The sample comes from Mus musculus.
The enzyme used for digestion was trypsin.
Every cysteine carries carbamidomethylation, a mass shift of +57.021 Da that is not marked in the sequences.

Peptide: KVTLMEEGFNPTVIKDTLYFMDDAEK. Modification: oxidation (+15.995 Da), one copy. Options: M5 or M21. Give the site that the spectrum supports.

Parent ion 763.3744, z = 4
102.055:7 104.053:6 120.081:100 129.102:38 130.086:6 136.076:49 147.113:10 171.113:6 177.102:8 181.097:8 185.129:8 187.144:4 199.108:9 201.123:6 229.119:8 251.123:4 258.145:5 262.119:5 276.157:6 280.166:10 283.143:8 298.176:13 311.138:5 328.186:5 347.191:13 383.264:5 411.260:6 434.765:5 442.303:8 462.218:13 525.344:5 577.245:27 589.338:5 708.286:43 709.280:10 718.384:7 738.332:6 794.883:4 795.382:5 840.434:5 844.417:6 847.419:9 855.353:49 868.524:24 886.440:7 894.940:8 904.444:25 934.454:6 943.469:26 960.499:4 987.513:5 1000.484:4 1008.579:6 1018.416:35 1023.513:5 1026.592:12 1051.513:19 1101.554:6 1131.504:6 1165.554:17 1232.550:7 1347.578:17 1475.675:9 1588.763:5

ion(s): y6 at 708.286, y7 at 855.353 and y8 at 1018.416 | fits: M5 | does not fit: M21. The location is M5: KVTLM(+15.99)EEGFNPTVIKDTLYFMDDAEK.

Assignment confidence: very high
Fragment ions: 147.11 y1, 276.16 y2, 347.19 y3, 462.22 y4, 577.25 y5, 708.29 y6, 855.35 y7, 1018.42 y8, 1131.50 y9, 1232.55 y10, 1347.58 y11, 1475.68 y12, 738.33 y12²⁺, 1588.76 y13, 794.88 y13²⁺, 844.42 y14²⁺, 894.94 y15²⁺, 943.47 y16²⁺, 1000.48 y17²⁺, 442.30 b4, 589.34 b5, 718.38 b6, 847.42 b7, 904.44 b8, 1051.51 b9, 1165.55 b10, 960.50 b17²⁺, 129.10 y1-H2O, 130.09 y1-NH3, 258.15 y2-H2O, 934.45 y16-H2O²⁺, 886.44 b8-H2O, 987.51 b9-CH4SO, 1101.55 b10-CH4SO, 1023.51 a9, 171.11 internal-PT-CO, 181.10 internal-PT-H2O, 199.11 internal-PT, 201.12 internal-VT, 262.12 internal-FN, 280.17 internal-PTV-H2O, 283.14 internal-YF-CO, 298.18 internal-PTV, 311.14 internal-YF, 411.26 internal-PTVI, 102.06 immonium E, 104.05 immonium M, 120.08 immonium F, 136.08 immonium Y, 795.38 y13²⁺+i